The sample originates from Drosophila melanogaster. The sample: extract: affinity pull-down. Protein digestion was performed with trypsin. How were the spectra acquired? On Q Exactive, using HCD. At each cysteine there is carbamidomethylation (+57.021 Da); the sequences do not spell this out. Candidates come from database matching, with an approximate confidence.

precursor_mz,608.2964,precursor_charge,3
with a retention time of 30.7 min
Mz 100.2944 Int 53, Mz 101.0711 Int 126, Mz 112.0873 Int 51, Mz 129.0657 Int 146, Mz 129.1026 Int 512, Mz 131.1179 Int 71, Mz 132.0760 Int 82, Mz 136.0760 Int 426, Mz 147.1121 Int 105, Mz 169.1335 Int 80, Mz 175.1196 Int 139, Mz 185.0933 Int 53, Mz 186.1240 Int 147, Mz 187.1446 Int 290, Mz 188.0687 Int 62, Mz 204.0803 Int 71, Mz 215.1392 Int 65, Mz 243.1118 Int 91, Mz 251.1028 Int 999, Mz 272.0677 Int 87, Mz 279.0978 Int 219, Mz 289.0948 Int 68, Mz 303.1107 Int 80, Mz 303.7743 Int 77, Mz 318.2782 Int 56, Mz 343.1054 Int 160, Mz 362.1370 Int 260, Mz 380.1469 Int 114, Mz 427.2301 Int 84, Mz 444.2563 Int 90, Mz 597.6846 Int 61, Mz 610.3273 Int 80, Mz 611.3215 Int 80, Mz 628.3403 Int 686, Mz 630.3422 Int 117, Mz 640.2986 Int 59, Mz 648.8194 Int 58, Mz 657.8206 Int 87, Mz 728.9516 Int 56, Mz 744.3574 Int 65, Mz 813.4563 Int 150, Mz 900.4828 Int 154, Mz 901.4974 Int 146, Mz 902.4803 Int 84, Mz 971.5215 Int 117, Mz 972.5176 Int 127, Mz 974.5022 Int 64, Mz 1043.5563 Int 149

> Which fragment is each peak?
imm. Q 101.07 | imm. R-NH3 112.09 | imm. Y 136.08 | y1+ 175.12 | internal PS 185.09 | internal GK 186.12 | internal TL-CO 187.14 | internal TL 215.14 | a2+ 251.10 | b2+ 279.10 | internal QC 289.09 | internal CAA 303.11 | b3-H2O+ 362.14 | b3+ 380.15 | y4-NH3+ 427.23 | y4+ 444.26 | y6-H2O+ 610.33 | y6-NH3+ 611.32 | y6+ 628.34 | y8+ 813.46 | y9+ 900.48 | y10+ 971.52 | y10+ isotope 972.52

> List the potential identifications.
  DYTLQCAASGKPSPTAR	99%